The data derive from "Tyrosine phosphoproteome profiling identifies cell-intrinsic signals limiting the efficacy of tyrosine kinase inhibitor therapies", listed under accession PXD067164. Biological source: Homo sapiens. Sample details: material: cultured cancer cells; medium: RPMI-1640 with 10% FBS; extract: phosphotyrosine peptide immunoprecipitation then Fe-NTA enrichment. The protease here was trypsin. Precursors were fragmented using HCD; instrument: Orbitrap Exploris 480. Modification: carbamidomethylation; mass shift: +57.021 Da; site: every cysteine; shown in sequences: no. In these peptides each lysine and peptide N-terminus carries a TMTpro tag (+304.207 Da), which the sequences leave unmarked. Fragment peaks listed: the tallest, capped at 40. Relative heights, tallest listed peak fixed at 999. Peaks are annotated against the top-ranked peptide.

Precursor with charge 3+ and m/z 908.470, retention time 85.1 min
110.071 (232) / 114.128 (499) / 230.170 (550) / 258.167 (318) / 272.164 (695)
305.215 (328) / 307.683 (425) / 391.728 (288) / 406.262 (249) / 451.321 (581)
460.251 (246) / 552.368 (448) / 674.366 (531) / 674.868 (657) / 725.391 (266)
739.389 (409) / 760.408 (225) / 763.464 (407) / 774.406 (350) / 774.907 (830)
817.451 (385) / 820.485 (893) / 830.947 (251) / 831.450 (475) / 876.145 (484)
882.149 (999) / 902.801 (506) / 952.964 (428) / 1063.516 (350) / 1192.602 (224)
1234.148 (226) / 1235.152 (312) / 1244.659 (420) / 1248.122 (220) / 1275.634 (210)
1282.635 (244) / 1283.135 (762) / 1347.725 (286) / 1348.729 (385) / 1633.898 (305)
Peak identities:
| m/z | ion |
|---|---|
| 820.485 | y5 |
| 674.868 | b9^2 iso1 |
| 451.321 | y1 |
| 674.366 | b9^2 |
| 902.801 | prec-NH3^3 |
| 831.450 | b12^2 iso1 |
| 552.368 | y2 |
| 763.464 | y4 |
| 1348.729 | b9 iso1 |
| 774.406 | b11^2 |
| 1063.516 | y6 |
| 305.215 | whole tag |
| 1347.725 | b9 |
| 830.947 | b12^2 |
| 406.262 | b1 |
Top hit: TFLRPSPEDEAIY[+79.9663]GPNTK
ID confidence: 90%
Monoisotopic mass: 2722.3864 Da
Share of listed intensity explained: 40%
Backbone bonds with an ion: 8 of 17
Measured neutral mass: 2722.388 Da
Residues whose order the peaks leave open: F2-D9, E10-A11, P15-N16